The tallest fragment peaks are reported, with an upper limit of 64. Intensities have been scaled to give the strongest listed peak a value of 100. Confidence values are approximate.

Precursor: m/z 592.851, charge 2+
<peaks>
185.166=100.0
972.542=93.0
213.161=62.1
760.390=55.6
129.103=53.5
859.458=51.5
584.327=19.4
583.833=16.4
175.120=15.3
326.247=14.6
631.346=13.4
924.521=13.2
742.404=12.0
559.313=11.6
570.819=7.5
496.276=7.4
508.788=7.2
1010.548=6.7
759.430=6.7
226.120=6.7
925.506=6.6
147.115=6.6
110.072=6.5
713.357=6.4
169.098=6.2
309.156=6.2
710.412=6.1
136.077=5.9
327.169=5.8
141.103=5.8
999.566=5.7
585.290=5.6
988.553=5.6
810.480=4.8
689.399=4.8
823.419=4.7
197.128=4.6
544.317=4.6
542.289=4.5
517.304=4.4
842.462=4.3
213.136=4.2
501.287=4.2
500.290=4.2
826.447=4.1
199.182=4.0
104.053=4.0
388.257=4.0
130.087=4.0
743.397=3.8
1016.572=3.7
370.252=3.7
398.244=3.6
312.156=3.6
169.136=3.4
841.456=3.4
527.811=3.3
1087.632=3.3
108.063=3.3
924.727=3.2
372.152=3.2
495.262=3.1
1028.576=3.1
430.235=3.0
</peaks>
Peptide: VILVENEQLK
P(correct): 0.99
PTMs: none
Elemental formula: C53H93N13O17
Share of listed intensity explained: 62%
Bond coverage: 8 of 9
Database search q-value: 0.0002
Protein's organism: Acididesulfobacillus acetoxydans
Precursor neutral mass: 1183.687 Da
Order not shown by the fragments: V1-I2
Peak annotations: 147.115 y(1), 388.257 y(3), 517.304 y(4), 631.346 y(5), 760.390 y(6), 859.458 y(7), 430.235 y(7)^2, 972.542 y(8), 213.161 b(2), 326.247 b(3), 925.506 b(8), 129.103 y(1)-H2O, 130.087 y(1)-NH3, 841.456 y(7)-H2O, 185.166 a(2), 372.152 internal-NEQ

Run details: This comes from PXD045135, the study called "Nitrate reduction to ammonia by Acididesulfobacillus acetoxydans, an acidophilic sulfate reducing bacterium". Organism of origin: Acididesulfobacillus acetoxydans. Conditions of this sample: strain: DSM 29876; material: cells; medium: anoxic basal medium with glycerol and yeast extract; time: mid-exponential phase; treatment: sulfate as electron acceptor (20 mM sulfate). Protease used: trypsin. MS2 spectra: HCD, acquired on Orbitrap Exploris 480.